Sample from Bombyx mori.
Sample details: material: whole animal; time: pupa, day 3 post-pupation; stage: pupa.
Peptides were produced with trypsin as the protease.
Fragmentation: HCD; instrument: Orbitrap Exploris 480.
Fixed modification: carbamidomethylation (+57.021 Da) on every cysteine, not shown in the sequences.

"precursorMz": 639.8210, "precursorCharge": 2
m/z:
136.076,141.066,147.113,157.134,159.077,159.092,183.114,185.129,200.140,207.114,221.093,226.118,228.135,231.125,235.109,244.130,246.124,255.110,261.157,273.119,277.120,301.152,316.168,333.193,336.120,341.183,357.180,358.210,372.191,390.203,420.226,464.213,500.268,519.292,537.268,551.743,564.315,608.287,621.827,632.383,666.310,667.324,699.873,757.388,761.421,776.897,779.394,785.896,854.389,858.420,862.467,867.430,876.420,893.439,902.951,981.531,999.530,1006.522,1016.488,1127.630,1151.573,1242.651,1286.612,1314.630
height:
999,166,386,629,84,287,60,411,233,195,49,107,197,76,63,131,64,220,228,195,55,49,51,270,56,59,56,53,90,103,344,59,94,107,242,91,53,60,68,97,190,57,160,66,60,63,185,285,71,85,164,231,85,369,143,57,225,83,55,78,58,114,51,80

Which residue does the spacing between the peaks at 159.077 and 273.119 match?
The two peaks differ by 114.042; this matches asparagine (N), residue mass 114.043.

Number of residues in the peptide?
It has 11 residues.

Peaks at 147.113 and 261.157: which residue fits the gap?
The two peaks differ by 114.044; this matches asparagine (N), residue mass 114.043.

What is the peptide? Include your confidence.
GTNINLEFENK
ID confidence: 99%

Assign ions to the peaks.
147.113 y1, 261.157 y2, 390.203 y3, 537.268 y4, 666.310 y5, 779.394 y6, 893.439 y7, 1006.522 y8, 159.077 b2, 273.119 b3, 244.130 y2-NH3, 372.191 y3-H2O, 141.066 b2-H2O, 255.110 b3-H2O, 357.180 int(NLE)
Likely also present: IAYGDGVDKHTELVSWK, charge 3, m/z 640.00; its peaks: 185.129 b2, 333.193 y2, 420.226 y3, 519.292 y4, 761.421 y6, 862.467 y7, 999.530 y8, 1127.630 y9, 1242.651 y10, 1286.612 b12